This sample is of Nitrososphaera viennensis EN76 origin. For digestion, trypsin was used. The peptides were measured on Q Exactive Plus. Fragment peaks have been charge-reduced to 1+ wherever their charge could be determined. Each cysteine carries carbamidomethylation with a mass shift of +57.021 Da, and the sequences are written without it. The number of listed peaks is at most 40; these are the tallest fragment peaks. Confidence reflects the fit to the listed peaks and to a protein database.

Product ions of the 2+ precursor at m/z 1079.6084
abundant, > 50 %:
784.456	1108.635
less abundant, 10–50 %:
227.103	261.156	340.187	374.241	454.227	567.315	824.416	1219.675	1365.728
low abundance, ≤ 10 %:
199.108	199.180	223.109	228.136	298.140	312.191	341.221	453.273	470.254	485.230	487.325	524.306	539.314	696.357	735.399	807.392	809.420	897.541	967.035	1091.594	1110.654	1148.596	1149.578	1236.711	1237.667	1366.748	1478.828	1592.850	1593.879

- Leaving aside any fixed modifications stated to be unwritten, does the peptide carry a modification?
  None.

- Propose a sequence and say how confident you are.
  ILPEINLEQPNIPAEILNK
ID confidence: 99%

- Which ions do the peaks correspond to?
  261.156 y2; 374.241 y3; 487.325 y4; 784.456 y7; 897.541 y8; 1108.635 y10; 1236.711 y11; 1365.728 y12; 1478.828 y13; 1592.850 y14; 453.273 b4; 1091.594 y10-NH3; 1219.675 y11-NH3; 199.180 a2; 199.108 internal PE-CO; 227.103 internal PE; 228.136 internal IN; 298.140 internal PAE; 340.187 internal LPE; 341.221 internal INL; 454.227 internal PEIN; 524.306 internal PAEIL; 567.315 internal PEINL; 696.357 internal PEINLE